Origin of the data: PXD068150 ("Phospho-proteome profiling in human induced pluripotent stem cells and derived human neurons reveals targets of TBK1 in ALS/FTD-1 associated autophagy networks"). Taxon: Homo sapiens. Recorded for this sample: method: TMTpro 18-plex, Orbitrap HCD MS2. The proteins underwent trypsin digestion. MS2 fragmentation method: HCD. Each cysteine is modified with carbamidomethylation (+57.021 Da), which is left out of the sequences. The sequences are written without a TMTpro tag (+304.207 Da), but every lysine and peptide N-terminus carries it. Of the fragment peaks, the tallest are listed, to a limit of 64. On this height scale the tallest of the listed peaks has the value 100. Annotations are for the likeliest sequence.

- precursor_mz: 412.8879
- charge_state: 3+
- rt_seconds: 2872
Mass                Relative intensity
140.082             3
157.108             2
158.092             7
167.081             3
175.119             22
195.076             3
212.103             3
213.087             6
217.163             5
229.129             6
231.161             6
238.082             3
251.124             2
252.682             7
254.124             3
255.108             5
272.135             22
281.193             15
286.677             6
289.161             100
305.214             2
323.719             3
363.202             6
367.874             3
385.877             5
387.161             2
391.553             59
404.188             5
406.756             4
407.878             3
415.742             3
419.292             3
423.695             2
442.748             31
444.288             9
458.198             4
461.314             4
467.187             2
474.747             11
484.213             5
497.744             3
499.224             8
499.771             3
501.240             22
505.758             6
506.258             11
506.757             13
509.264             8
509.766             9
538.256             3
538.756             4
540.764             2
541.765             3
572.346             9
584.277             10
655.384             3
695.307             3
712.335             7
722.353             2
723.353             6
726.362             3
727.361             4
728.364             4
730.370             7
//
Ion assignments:
* 175.119 = y1 +R
* 289.161 = y2 +N
* 404.188 = y3 +D
* 501.240 = y4 +P
* 251.124 = y4(2+)
* 461.314 = b1 +R
* 231.161 = b1(2+)
* 474.747 = b5(2+)
* 157.108 = y1-H2O
* 158.092 = y1-NH3
* 272.135 = y2-NH3
* 387.161 = y3-NH3
* 484.213 = y4-NH3
* 584.277 = y5-CH4SO
* 712.335 = y6-CH4SO
* 572.346 = b2-NH3
* 286.677 = b2-NH3(2+)
* 391.553 = precursor-CH4SO(3+)
* 213.087 = int PD
* 305.214 = whole tag
Sequences that fit:
1) RQM(+15.99)PDNR [very strong]
Molecular formula: C43[13C]7H86N16[15N]2O16S; Monoisotopic mass: 1235.6365 Da; Backbone bonds with an ion: 5 of 6; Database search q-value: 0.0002; Source protein: Septin-7 (SEPTIN7, Q16181); Organism: Homo sapiens; Neutral mass: 1235.642 Da; Order not fixed by the main ion series: Q2-M3